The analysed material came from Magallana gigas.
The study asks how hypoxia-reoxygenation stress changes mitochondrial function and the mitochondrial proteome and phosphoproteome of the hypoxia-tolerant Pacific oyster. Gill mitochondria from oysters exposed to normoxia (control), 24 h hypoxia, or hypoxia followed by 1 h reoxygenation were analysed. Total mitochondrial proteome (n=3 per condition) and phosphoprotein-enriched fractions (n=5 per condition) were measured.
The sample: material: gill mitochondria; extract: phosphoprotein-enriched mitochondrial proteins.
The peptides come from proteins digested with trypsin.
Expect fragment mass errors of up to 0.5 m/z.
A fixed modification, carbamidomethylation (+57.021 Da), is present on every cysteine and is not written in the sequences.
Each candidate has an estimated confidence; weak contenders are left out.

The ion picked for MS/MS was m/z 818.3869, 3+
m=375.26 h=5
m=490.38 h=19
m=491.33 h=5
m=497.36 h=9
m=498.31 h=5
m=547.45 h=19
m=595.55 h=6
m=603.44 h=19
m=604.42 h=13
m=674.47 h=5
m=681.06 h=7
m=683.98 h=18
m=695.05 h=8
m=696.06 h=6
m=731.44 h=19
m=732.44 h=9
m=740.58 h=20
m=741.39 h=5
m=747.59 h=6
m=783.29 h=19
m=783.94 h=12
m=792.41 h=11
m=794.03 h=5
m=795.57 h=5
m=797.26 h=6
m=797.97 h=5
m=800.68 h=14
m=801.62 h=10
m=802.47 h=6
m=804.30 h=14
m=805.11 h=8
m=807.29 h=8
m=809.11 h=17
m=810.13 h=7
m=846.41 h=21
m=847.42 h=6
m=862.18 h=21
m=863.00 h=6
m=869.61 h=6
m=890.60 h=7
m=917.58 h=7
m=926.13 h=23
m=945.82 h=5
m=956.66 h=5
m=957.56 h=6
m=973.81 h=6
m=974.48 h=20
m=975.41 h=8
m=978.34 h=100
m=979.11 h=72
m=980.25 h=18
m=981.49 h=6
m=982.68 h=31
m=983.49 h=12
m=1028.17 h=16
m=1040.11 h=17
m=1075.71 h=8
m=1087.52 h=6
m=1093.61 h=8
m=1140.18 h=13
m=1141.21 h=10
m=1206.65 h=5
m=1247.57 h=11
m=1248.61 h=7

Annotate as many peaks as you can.
982.68 -> b18++; 926.13 -> b17++ or y17-H2O++; 862.18 -> b15++; 846.41 -> y8; 740.58 -> b13++; 974.48 -> y9; 490.38 -> y4; 603.44 -> y5; 547.45 -> b10++; 731.44 -> y7; 683.98 -> b12++; 1040.11 -> b19++; 804.30 -> b14++; 1140.18 -> b21++; 1247.57 -> y11; 732.44 -> y7 M+1; 1075.71 -> b20++; 975.41 -> y9 M+1; 1093.61 -> b10; 681.06 -> y12++; 1248.61 -> y11 M+1; 890.60 -> b16++; 1087.52 -> y10; 847.42 -> y8 M+1; 957.56 -> y9-NH3; 674.47 -> y6; 1206.65 -> b11; 491.33 -> y4 M+1; 375.26 -> y3; 794.03 -> y14++

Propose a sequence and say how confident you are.
GHM(ox)ENPNAIILCIQDGALDAER (confidence 99%)

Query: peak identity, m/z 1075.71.
Peak at m/z 1075.71, assigned b20++: the first 20 residues (GHMENPNAIILCIQDGALDA), charge 2+.

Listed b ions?
b10, b11, b12, b13, b14, b15, b16, b18, b19, b20 and b21.

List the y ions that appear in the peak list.
y3, y4, y5, y6, y7, y8, y9, y10, y11, y12 and y14.

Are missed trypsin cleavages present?
It has none.